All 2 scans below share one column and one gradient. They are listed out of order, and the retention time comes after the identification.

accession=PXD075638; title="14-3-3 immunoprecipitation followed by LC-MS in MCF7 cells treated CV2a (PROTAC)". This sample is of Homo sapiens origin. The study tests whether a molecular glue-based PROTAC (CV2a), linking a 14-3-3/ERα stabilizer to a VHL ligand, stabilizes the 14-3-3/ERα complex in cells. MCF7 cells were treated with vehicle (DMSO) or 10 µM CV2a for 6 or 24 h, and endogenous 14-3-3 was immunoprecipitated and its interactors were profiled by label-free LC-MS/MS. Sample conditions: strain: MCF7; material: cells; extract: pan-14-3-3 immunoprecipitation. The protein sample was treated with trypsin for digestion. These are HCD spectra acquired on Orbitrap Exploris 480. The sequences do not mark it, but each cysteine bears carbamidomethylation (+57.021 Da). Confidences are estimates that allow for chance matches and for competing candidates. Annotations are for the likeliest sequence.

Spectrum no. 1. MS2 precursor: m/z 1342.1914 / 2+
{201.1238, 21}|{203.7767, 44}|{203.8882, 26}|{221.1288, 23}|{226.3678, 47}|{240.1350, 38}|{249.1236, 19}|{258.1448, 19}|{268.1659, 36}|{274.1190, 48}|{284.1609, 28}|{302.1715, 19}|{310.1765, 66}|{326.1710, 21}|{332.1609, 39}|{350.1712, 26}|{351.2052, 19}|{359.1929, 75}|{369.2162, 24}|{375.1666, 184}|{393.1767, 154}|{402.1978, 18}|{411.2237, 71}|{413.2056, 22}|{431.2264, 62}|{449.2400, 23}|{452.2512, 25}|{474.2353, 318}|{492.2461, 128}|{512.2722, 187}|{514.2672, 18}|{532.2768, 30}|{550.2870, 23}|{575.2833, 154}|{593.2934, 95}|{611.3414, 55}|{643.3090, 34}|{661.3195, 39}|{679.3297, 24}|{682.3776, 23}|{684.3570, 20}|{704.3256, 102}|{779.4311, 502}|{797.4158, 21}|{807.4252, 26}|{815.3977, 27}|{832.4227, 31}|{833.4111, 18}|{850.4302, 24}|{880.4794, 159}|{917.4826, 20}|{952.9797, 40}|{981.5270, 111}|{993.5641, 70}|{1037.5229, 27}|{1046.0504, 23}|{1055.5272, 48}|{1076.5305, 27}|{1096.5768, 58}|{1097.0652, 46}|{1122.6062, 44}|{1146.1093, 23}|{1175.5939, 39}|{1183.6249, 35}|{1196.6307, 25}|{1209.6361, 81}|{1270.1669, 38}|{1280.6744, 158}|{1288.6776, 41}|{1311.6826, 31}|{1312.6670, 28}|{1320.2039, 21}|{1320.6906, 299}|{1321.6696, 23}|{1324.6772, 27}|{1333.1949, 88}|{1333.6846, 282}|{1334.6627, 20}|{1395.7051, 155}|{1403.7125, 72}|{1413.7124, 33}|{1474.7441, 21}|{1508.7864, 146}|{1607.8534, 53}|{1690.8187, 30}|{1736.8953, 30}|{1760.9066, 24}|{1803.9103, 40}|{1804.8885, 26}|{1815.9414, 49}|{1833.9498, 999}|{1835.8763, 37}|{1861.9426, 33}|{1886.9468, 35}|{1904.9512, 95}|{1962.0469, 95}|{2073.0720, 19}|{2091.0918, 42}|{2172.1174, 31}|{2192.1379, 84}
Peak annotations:
310.1765: y2
411.2237: y3
512.2722: y4
611.3414: y5
682.3776: y6
779.4311: y7
880.4794: y8
993.5641: y9
1122.6062: y10
1209.6361: y11
1280.6744: y12
1395.7051: y13
1508.7864: y14
1607.8534: y15
1736.8953: y16
1833.9498: y17
917.4826: y17++
1962.0469: y18
981.5270: y18++
2091.0918: y19
1046.0504: y19++
2192.1379: y20
1096.5768: y20++
1146.1093: y21++
1196.6307: y22++
1270.1669: y23++
393.1767: b3
492.2461: b4
593.2934: b5
850.4302: b7
1076.5305: b9
1175.5939: b10
1288.6776: b11
1403.7125: b12
1474.7441: b13
1690.8187: b15
1803.9103: b16
1904.9512: b17
952.9797: b17++
2172.1174: b20
1815.9414: y17-H2O
274.1190: b2-H2O
375.1666: b3-H2O
474.2353: b4-H2O
575.2833: b5-H2O
704.3256: b6-H2O
832.4227: b7-H2O
833.4111: b7-NH3
1886.9468: b17-H2O
1333.1949: precursor-H2O++
1333.6846: precursor-NH3++
201.1238: int(TV)
221.1288: int(FT-CO)
240.1350: int(EK-H2O)
249.1236: int(FT)
258.1448: int(EK)
268.1659: int(PAV)
284.1609: int(TVT-H2O)
302.1715: int(TVT)
326.1710: int(PEV)
359.1929: int(TEK)
369.2162: int(TPAV)
449.2400: int(FTVT)
Putative peptide: [+43.0058]-TFTVTEKPEVIDASELTPAVTTYK
P(correct): 85%
Eluted at 73.4 min

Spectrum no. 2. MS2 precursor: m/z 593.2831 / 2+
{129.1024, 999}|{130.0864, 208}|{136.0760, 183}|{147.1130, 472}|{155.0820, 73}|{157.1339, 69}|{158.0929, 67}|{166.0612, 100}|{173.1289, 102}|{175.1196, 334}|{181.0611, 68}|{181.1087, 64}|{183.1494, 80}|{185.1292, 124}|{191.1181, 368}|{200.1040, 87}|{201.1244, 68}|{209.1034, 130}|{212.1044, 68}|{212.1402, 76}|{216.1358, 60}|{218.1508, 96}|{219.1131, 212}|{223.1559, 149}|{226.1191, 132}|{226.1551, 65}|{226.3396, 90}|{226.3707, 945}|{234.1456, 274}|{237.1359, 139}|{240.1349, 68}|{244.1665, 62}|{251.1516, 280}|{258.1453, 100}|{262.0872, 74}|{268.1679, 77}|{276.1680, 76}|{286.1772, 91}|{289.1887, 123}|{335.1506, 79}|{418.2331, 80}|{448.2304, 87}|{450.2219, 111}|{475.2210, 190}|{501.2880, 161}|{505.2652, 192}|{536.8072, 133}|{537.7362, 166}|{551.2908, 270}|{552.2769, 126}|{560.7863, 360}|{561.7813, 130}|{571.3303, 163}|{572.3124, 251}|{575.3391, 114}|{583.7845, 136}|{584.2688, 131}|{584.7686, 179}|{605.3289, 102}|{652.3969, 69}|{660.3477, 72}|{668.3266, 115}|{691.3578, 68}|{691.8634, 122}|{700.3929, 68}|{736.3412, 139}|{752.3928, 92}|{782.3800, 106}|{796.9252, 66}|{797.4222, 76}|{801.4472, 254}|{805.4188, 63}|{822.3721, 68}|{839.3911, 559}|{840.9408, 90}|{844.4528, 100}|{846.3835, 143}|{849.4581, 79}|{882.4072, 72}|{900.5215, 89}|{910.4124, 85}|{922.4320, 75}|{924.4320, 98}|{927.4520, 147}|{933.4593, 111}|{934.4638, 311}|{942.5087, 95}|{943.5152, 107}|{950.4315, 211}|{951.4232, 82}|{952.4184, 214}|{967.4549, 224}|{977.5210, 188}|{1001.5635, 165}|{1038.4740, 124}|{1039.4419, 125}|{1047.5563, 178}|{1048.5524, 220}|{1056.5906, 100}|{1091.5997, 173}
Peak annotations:
147.1130: y1
218.1508: y2
289.1887: y3
418.2331: y4
505.2652: y5
668.3266: y6
782.3800: y7
839.3911: y8
967.4549: y9
1038.4740: y10
219.1131: b2
1039.4419: b10
129.1024: y1-H2O
130.0864: y1-NH3
201.1244: y2-NH3
822.3721: y8-NH3
950.4315: y9-NH3
475.2210: y9-H2O++
191.1181: a2
584.2688: precursor-H2O++
584.7686: precursor-NH3++
136.0760: immonium Y
Putative peptide: FAQGNYSEAAK
P(correct): 99%
Eluted at 18.0 min